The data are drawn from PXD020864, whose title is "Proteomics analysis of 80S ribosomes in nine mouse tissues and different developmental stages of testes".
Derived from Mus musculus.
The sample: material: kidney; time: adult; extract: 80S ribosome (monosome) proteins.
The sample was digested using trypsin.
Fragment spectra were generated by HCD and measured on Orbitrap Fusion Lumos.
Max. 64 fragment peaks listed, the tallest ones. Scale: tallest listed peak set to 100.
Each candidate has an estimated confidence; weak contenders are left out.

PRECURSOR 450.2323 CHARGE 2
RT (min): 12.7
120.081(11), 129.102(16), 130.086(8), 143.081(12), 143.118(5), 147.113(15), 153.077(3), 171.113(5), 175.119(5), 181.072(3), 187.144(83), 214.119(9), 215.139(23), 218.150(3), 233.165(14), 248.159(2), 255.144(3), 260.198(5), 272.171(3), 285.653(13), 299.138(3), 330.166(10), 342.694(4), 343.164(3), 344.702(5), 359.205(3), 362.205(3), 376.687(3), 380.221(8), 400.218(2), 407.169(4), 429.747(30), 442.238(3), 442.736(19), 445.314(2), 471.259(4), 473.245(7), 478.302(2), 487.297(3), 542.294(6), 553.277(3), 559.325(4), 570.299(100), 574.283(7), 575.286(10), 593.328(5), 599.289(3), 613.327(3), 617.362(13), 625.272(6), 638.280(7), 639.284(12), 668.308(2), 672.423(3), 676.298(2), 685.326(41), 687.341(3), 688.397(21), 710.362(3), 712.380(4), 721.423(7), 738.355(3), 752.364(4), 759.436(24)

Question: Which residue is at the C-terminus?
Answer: R, arginine.

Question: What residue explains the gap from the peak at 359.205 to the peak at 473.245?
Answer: It works out to 114.040, which fits asparagine (N) (residue mass 114.043).

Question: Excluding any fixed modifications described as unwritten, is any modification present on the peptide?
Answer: Negative.

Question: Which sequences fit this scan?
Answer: TLDPNSPR
Match probability: 99%
Could also be: none found

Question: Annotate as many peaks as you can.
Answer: 175.12 = y(1); 272.17 = y(2); 359.21 = y(3); 473.25 = y(4); 570.30 = y(5); 285.65 = y(5)++; 685.33 = y(6); 343.16 = y(6)++; 215.14 = b(2); 330.17 = b(3); 255.14 = y(2)-NH3; 553.28 = y(5)-NH3; 187.14 = a(2)

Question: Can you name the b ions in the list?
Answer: b2 and b3.